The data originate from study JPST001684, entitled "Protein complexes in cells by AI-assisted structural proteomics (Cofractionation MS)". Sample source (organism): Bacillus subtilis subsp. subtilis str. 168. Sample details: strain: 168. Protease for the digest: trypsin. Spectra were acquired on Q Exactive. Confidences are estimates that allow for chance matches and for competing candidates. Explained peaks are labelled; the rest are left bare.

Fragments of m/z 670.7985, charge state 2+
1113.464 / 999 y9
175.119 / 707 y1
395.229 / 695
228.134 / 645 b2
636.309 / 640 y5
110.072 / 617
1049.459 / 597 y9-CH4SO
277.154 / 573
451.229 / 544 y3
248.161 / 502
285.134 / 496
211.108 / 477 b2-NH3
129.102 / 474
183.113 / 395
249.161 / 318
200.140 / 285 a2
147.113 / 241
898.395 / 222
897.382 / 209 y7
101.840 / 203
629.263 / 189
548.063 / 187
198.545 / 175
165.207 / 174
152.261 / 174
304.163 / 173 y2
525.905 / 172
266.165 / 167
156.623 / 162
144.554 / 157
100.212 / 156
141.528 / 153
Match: INSENM[Oxidation]GQFER, probability 0.99
Chemical formula: C54H85N17O21S
Intensity explained: 44%
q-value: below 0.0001
Taxon: Bacillus subtilis
Measured neutral mass: 1339.582 Da
Order taken from the database: I1-N2, S3-E4, N5-M6, G7-Q8